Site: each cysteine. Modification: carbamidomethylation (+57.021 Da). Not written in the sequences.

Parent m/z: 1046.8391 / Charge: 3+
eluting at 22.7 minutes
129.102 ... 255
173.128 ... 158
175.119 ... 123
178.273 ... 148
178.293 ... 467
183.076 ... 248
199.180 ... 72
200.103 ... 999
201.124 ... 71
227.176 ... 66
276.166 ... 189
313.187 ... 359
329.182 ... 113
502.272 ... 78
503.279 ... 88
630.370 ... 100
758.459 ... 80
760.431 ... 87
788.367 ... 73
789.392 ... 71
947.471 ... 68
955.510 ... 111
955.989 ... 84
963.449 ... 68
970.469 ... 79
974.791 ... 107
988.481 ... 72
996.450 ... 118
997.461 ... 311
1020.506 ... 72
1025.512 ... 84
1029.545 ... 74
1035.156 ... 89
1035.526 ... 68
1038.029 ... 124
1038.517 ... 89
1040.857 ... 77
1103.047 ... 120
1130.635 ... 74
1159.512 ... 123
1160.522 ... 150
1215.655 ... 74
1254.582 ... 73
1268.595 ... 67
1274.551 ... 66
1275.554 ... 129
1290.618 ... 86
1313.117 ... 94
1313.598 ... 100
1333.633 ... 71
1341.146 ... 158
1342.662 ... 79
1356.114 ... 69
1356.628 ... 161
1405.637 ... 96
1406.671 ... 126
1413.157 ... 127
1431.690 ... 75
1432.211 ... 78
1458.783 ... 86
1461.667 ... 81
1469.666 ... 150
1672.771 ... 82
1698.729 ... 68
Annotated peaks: 175.119 [y1] | 502.272 [y5] | 630.370 [y6] | 758.459 [y7] | 1458.783 [y13] | 955.510 [y17^2+] | 1290.618 [y22^2+] | 1341.146 [y23^2+] | 201.124 [b2] | 329.182 [b3] | 996.450 [b17-H2O^2+] | 173.128 [a2]
Matches:
1. SLQETNMMYMHNTVSLEEELKKANAAR | fairly confident
Modified residues: none; Calculated mass: 3137.4944 Da; Bonds covered: 10 of 26; Protein: Protein Hook homolog 1 (Hook1, Q8BIL5); Protein positions: 342-368; Residues whose order the peaks leave open: S1-L2, N6-M10, H11-V14, S15-L20, A23-A26

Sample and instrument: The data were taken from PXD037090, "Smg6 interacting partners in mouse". Sample species: Mus musculus. The sample: material: chromatoid body from testis; genotype: control (Smg6 floxed, Ngn3-Cre negative); extract: DDX4 immunoprecipitation (chromatoid body isolation). Proteolysis: trypsin. Instrument: LTQ Orbitrap Elite, HCD.